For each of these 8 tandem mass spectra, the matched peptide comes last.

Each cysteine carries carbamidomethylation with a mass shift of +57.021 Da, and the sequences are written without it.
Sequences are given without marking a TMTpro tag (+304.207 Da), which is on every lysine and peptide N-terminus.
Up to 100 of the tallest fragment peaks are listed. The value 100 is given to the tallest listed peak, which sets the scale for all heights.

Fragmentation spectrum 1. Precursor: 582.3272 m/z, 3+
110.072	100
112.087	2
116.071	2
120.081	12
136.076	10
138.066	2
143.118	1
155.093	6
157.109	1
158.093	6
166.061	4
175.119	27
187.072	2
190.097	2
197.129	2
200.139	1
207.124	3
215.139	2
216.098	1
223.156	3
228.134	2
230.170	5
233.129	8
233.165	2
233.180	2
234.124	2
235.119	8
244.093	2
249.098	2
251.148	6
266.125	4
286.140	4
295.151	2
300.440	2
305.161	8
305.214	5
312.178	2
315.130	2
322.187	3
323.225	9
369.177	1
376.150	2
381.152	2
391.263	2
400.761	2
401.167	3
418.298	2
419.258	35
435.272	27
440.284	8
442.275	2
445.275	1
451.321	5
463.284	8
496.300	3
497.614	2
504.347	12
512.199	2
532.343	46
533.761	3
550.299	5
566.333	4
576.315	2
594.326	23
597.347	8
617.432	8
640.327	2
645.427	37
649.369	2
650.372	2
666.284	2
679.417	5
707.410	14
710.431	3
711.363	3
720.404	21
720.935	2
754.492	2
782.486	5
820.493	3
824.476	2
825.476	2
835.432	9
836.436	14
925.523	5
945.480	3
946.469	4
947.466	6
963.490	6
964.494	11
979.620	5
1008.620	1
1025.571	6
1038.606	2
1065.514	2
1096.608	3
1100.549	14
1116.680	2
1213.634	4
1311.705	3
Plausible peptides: {"NLLHQDAVDLFR": "very high"}
Peaks accounted for: 175.119 = y1, 322.187 = y2, 435.272 = y3, 550.299 = y4, 649.369 = y5, 720.404 = y6, 835.432 = y7, 963.490 = y8, 1100.549 = y9, 1213.634 = y10, 419.258 = b1, 532.343 = b2, 645.427 = b3, 782.486 = b4, 1025.571 = b6, 1096.608 = b7, 157.109 = y1-H2O, 158.093 = y1-NH3, 305.161 = y2-NH3, 945.480 = y8-H2O, 946.469 = y8-NH3, 391.263 = a1, 504.347 = a2, 617.432 = a3, 754.492 = a4, 187.072 = internal-DA, 216.098 = internal-QD-CO, 223.156 = internal-LH-CO, 244.093 = internal-QD, 251.148 = internal-LH, 266.125 = internal-HQ, 286.140 = internal-DAV, 315.130 = internal-QDA, 381.152 = internal-HQD, 401.167 = internal-DAVD, 110.072 = immonium H, 112.087 = immonium R-NH3, 120.081 = immonium F, 305.214 = intact tag

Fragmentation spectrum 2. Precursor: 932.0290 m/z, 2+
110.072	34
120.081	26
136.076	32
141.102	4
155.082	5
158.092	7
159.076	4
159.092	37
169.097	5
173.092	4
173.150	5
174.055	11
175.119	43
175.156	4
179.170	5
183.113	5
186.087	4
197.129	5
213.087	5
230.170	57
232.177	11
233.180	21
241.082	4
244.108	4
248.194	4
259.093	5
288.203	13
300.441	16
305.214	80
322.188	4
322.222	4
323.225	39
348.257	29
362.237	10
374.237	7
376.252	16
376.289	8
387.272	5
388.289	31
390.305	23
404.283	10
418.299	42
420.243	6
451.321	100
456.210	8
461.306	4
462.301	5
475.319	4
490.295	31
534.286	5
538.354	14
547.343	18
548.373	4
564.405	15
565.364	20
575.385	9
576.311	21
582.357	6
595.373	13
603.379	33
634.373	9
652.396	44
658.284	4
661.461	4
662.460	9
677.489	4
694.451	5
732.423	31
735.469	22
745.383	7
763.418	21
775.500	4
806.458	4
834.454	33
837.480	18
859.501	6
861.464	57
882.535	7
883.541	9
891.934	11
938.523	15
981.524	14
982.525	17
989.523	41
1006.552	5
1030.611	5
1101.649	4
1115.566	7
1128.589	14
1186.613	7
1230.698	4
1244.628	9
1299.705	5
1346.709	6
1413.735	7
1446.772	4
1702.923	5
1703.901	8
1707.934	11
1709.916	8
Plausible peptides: {"IESEAFFGLNK": "very high"}
Peaks accounted for: 451.321 = y1, 565.364 = y2, 735.469 = y4, 882.535 = y5, 418.299 = b1, 547.343 = b2, 634.373 = b3, 763.418 = b4, 834.454 = b5, 981.524 = b6, 1128.589 = b7, 390.305 = a1, 806.458 = a5, 120.081 = immonium F, 305.214 = intact tag

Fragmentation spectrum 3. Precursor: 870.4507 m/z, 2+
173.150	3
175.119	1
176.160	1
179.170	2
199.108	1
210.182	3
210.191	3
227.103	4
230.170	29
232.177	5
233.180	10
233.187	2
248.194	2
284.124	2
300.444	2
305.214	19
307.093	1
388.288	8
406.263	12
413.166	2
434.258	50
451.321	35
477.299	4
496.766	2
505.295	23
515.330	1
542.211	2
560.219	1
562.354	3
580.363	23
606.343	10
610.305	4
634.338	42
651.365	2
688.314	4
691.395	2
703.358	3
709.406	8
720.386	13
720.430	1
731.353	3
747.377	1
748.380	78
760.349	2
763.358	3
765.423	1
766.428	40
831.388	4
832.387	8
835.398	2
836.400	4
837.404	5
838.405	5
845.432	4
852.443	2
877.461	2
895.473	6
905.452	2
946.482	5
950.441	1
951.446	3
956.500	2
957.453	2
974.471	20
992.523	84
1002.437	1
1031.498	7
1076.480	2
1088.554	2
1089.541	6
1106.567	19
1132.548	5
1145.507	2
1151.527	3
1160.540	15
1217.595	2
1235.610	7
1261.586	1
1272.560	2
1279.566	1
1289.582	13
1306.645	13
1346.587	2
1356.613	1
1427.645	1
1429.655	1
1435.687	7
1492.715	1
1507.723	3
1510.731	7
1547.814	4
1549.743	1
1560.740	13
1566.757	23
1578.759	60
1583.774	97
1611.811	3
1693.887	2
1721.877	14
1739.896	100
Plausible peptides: {"EAENPEGEEK": "very high"}
Peaks accounted for: 451.321 = y1, 580.363 = y2, 709.406 = y3, 766.428 = y4, 895.473 = y5, 992.523 = y6, 496.766 = y6++, 1106.567 = y7, 1235.610 = y8, 1306.645 = y9, 434.258 = b1, 505.295 = b2, 634.338 = b3, 748.380 = b4, 845.432 = b5, 974.471 = b6, 1031.498 = b7, 1160.540 = b8, 1289.582 = b9, 562.354 = y2-H2O, 691.395 = y3-H2O, 877.461 = y5-H2O, 1088.554 = y7-H2O, 1089.541 = y7-NH3, 1217.595 = y8-H2O, 731.353 = b4-NH3, 957.453 = b6-NH3, 1272.560 = b9-NH3, 406.263 = a1, 477.299 = a2, 606.343 = a3, 720.386 = a4, 946.482 = a6, 1132.548 = a8, 1261.586 = a9, 1739.896 = parent, 199.108 = internal-PE-CO, 227.103 = internal-PE, 284.124 = internal-PEG, 413.166 = internal-PEGE, 542.211 = internal-PEGEE, 305.214 = intact tag

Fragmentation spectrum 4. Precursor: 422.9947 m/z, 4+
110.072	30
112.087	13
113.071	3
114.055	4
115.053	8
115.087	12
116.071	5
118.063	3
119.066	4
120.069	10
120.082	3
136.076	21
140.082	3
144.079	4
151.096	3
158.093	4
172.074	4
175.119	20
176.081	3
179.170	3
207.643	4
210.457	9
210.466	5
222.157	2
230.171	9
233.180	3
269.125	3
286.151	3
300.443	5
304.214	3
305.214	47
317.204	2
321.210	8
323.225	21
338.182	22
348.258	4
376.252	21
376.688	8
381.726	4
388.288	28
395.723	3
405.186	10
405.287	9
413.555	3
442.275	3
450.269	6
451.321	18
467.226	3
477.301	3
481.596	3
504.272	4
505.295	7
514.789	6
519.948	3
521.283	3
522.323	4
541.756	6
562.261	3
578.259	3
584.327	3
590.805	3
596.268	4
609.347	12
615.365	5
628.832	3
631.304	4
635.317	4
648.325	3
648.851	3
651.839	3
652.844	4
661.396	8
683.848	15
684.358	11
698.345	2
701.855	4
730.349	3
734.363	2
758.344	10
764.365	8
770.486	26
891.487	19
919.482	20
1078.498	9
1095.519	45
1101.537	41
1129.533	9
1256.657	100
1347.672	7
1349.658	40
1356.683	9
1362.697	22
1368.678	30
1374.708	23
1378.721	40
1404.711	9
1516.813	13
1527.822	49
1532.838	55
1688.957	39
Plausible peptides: {"AEREEYRK": "high"}
Peaks accounted for: 451.321 = y1, 304.214 = y2++, 770.486 = y3, 450.269 = y4++, 514.789 = y5++, 376.252 = b1, 505.295 = b2, 661.396 = b3, 395.723 = b4++, 919.482 = b5, 413.555 = b7+++, 584.327 = y6-NH3++, 648.851 = y7-NH3++, 348.258 = a1, 477.301 = a2, 891.487 = a5, 1688.957 = parent, 112.087 = immonium R-NH3, 136.076 = immonium Y, 305.214 = intact tag

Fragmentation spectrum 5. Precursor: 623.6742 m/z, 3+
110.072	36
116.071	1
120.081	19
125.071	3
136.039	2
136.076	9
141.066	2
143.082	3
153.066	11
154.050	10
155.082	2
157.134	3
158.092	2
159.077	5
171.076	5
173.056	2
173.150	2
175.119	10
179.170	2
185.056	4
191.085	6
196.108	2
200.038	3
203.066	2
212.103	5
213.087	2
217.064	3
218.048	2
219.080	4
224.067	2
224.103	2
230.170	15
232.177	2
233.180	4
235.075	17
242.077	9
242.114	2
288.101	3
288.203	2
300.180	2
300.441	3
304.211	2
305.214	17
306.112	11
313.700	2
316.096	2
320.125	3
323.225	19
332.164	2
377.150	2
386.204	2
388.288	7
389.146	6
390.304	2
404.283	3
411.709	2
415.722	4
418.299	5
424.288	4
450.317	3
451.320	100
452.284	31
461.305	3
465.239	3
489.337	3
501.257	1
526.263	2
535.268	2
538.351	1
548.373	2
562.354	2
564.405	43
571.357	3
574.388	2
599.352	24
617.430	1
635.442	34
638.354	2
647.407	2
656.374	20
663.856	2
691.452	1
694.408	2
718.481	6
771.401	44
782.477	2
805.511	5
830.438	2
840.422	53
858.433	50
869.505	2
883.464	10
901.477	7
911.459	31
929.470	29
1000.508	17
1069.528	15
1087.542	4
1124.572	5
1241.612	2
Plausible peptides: {"FFGDSAASM[Oxidation]AIK": "very high"}
Peaks accounted for: 451.320 = y1, 564.405 = y2, 635.442 = y3, 782.477 = y4, 869.505 = y5, 452.284 = b1, 599.352 = b2, 656.374 = b3, 771.401 = b4, 858.433 = b5, 929.470 = b6, 1000.508 = b7, 1087.542 = b8, 617.430 = y3-H2O, 718.481 = y4-CH4SO, 805.511 = y5-CH4SO, 840.422 = b5-H2O, 911.459 = b6-H2O, 1069.528 = b8-H2O, 1241.612 = b10-CH4SO, 424.288 = a1, 571.357 = a2, 830.438 = a5, 901.477 = a6, 141.066 = internal-SA-H2O, 143.082 = internal-AA, 159.077 = internal-SA, 173.056 = internal-GD, 185.056 = internal-DS-H2O, 191.085 = internal-M[Oxidation]A-CO, 203.066 = internal-DS, 217.064 = internal-SM[Oxidation]-H2O, 219.080 = internal-M[Oxidation]A, 235.075 = internal-SM[Oxidation], 288.101 = internal-ASM[Oxidation]-H2O, 306.112 = internal-ASM[Oxidation], 320.125 = internal-FGD, 332.164 = internal-M[Oxidation]AI, 377.150 = internal-AASM[Oxidation], 120.081 = immonium F, 305.214 = intact tag

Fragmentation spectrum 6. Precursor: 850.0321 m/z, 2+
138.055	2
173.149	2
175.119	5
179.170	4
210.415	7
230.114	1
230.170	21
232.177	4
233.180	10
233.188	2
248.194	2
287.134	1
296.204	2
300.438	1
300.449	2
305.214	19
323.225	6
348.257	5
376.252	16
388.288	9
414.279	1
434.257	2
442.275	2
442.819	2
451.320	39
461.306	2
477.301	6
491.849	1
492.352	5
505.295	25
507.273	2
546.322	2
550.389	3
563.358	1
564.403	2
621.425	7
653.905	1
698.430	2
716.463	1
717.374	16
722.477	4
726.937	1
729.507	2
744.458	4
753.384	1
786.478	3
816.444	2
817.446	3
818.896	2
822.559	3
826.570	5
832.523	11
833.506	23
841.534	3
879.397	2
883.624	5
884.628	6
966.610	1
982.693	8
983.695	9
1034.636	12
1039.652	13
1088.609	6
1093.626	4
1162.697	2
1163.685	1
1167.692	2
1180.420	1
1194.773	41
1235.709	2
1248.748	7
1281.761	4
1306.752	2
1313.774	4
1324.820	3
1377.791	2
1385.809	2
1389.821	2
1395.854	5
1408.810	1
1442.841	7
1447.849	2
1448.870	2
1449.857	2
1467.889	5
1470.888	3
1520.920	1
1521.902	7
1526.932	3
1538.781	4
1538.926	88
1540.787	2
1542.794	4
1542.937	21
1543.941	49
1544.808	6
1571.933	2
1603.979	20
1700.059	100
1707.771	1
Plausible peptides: {"AEPDVKK": "high"}
Peaks accounted for: 451.320 = y1, 883.624 = y2, 982.693 = y3, 1194.773 = y5, 376.252 = b1, 505.295 = b2, 717.374 = b4, 816.444 = b5, 1248.748 = b6, 348.257 = a1, 477.301 = a2, 744.458 = internal-PDVK, 305.214 = intact tag, 983.695 = y3 M+1

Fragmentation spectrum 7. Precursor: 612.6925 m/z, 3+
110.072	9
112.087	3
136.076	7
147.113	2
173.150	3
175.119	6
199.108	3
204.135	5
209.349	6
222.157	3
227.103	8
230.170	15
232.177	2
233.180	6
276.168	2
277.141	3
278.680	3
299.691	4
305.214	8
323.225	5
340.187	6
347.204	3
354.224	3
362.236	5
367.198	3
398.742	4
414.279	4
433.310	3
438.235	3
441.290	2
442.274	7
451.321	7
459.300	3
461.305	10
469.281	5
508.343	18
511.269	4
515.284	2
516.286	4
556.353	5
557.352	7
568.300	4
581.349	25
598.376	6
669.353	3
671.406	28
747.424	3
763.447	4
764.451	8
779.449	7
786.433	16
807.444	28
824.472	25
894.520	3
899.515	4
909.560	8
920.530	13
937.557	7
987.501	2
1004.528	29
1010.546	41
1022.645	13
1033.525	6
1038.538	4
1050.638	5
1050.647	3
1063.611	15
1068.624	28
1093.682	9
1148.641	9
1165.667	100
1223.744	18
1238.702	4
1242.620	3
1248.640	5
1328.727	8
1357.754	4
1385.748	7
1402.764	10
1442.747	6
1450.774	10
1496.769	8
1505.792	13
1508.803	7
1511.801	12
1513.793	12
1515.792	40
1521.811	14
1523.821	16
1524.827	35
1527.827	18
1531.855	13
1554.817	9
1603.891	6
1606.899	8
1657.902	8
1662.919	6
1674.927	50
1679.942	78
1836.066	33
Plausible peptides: {"HRPELIDYGK": "very high"}
Peaks accounted for: 451.321 = y1, 508.343 = y2, 671.406 = y3, 786.433 = y4, 899.515 = y5, 1238.702 = y8, 442.274 = b1, 598.376 = b2, 299.691 = b2++, 824.472 = b4, 937.557 = b5, 469.281 = b5++, 1050.638 = b6, 1165.667 = b7, 1328.727 = b8, 1385.748 = b9, 433.310 = y1-H2O, 581.349 = b2-NH3, 807.444 = b4-NH3, 920.530 = b5-NH3, 1148.641 = b7-NH3, 414.279 = a1, 909.560 = a5, 1022.645 = a6, 1357.754 = a9, 1836.066 = parent, 340.187 = internal-PEL, 568.300 = internal-PELID, 110.072 = immonium H, 112.087 = immonium R-NH3, 136.076 = immonium Y, 305.214 = intact tag

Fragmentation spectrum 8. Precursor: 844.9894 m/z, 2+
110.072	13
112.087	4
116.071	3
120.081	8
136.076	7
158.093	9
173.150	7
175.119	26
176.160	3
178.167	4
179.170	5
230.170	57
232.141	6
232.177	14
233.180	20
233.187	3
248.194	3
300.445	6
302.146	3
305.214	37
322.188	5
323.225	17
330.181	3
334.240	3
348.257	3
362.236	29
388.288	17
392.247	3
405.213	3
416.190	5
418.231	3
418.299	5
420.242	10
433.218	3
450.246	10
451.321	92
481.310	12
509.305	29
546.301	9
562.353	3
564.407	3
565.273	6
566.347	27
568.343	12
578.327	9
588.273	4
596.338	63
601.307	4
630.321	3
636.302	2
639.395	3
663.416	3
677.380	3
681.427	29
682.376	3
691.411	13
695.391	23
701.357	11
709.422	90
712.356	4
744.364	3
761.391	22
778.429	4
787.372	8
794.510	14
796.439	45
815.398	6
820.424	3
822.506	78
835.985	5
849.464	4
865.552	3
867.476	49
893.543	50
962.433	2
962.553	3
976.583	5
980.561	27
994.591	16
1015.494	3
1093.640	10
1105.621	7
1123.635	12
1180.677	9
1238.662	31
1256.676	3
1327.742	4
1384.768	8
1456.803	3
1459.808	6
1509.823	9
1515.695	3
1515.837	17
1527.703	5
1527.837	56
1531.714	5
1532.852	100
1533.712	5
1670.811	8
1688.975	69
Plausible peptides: {"GFSLLATEDK": "very high"}
Peaks accounted for: 451.321 = y1, 566.347 = y2, 695.391 = y3, 796.439 = y4, 867.476 = y5, 980.561 = y6, 1093.640 = y7, 1180.677 = y8, 1327.742 = y9, 362.236 = b1, 509.305 = b2, 596.338 = b3, 709.422 = b4, 822.506 = b5, 893.543 = b6, 994.591 = b7, 1123.635 = b8, 1238.662 = b9, 677.380 = y3-H2O, 778.429 = y4-H2O, 849.464 = y5-H2O, 962.553 = y6-H2O, 578.327 = b3-H2O, 691.411 = b4-H2O, 976.583 = b7-H2O, 1105.621 = b8-H2O, 334.240 = a1, 481.310 = a2, 568.343 = a3, 681.427 = a4, 794.510 = a5, 865.552 = a6, 835.985 = parent-H2O++, 1688.975 = parent, 120.081 = immonium F, 305.214 = intact tag

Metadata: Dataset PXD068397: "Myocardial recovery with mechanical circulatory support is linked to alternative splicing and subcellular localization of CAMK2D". Organism(s): Homo sapiens. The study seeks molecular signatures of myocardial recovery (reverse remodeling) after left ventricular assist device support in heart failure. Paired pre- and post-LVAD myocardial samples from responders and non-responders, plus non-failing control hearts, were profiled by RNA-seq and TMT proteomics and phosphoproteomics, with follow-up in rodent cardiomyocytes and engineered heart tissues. Heart tissue reduced/alkylated (TCEP, chloroacetamide), SP3 Lys-C/trypsin digestion, TiO2 then Fe-NTA phosphopeptide enrichment, TMTpro labelling, high-pH reversed-phase fractionation into 12 fractions, nanoLC C18 on Q Exactive HF-X, DDA top15 HCD. Peptides were produced with trypsin as the protease. MS instrument: Q Exactive HF-X. Where isotope peaks gave a fragment's charge, it was converted to its singly charged m/z.